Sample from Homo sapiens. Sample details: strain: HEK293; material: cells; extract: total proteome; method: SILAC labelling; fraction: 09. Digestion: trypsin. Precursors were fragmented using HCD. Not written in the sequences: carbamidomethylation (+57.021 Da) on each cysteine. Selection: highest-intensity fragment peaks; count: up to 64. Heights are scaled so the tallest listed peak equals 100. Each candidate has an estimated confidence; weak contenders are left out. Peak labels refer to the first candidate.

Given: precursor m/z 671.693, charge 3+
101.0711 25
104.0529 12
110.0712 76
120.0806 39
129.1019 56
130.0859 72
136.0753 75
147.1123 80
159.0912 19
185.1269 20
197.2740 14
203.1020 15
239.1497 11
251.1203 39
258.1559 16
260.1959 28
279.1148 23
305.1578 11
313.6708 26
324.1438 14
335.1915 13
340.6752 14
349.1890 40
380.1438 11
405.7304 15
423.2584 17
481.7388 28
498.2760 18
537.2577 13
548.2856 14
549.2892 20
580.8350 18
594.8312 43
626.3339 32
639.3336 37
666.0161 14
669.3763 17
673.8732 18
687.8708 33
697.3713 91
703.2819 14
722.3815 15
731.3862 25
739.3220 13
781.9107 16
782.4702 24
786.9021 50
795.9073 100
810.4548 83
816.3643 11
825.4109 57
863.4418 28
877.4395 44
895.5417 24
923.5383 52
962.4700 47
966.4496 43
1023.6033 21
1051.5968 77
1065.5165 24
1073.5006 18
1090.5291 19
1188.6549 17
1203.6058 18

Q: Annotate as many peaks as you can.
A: {"imm(Q)": 101.07, "imm(H)": 110.07, "b(2)-NH3++": 120.08, "y(1)-H2O": 129.10, "y(1)-NH3": 130.09, "imm(Y)": 136.08, "y(1)": 147.11, "imm(W)": 159.09, "internal AL": 185.13, "b(2)-NH3": 239.15, "y(2)": 260.20, "b(6)-NH3++": 305.16, "b(6)++": 313.67, "internal HW": 324.14, "b(7)-NH3++": 340.68, "b(7)++": 349.19, "internal SEY": 380.14, "b(8)++": 405.73, "y(3)": 423.26, "y(7)++": 481.74, "b(5)": 498.28, "y(8)-NH3++": 537.26, "b(11)++": 594.83, "b(6)": 626.33, "y(5)": 639.33, "precursor-NH3+++": 666.02, "a(7)": 669.38, "b(12)++": 687.87, "b(7)": 697.37, "b(13)-H2O++": 722.38, "b(13)++": 731.39, "b(14)-H2O++": 786.90, "b(14)++": 795.91, "b(8)": 810.45, "y(6)": 825.41, "b(15)++": 877.44, "a(9)": 895.54, "b(9)": 923.54, "y(7)": 962.47, "a(10)": 1023.60, "b(10)": 1051.60, "y(8)-NH3": 1073.50, "y(8)": 1090.53, "b(11)": 1188.65, "y(9)": 1203.61}

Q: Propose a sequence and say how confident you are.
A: VRGGQQALLQHWSEYIK [confident]

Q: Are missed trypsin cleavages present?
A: The peptide has 1, after R2.

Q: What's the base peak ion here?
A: Identity of m/z 795.9073: b(14)++ - the first 14 residues (VRGGQQALLQHWSE), charge 2+.

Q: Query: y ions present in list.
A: y1, y2, y3, y5, y6, y7, y8 and y9.